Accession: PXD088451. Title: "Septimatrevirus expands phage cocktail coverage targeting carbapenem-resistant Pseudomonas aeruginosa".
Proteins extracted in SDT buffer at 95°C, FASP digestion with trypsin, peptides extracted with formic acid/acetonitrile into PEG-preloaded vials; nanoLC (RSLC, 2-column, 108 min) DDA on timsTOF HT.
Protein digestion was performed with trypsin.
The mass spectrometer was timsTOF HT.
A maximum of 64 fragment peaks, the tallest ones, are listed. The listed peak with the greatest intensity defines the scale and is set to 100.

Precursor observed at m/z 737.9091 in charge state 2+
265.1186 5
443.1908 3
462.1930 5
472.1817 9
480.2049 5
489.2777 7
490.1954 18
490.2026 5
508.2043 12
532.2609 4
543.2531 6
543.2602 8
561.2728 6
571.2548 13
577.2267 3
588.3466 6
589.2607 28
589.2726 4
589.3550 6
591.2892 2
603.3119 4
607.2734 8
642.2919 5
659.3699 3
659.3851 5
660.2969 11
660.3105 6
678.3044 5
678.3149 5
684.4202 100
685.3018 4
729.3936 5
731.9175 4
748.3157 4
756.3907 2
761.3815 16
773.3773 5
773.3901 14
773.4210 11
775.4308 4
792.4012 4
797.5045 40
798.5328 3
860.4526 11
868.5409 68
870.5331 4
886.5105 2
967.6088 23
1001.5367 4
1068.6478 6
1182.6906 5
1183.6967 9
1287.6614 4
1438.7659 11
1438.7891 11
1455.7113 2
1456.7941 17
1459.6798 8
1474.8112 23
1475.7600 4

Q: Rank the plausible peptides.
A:
* EYGGTVALPIWIR | 0.99

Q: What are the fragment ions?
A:
  265.1186 a2+
  490.1954 b5-H2O+
  508.2043 b5+
  589.2607 b6-H2O+
  607.2734 b6+
  660.2969 b7-H2O+
  678.3044 b7+
  684.4202 y5+
  729.3936 p-NH3++
  773.3773 b8-H2O+
  797.5045 y6+
  868.5409 y7+
  967.6088 y8+
  1001.5367 b10+
  1068.6478 y9+
  1182.6906 y11+
  1474.8112 p+

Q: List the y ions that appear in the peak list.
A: y5, y6, y7, y8, y9 and y11.

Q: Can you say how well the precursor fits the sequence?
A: The error is +3.8 ppm relative to the theoretical m/z of 737.9063.

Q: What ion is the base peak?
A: Assignment for m/z 684.4202: y5+, i.e. the last 5 residues (PIWIR), charge 1+.

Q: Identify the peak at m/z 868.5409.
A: mz=868.5409; ion=y7+; description=the last 7 residues (ALPIWIR), charge 1+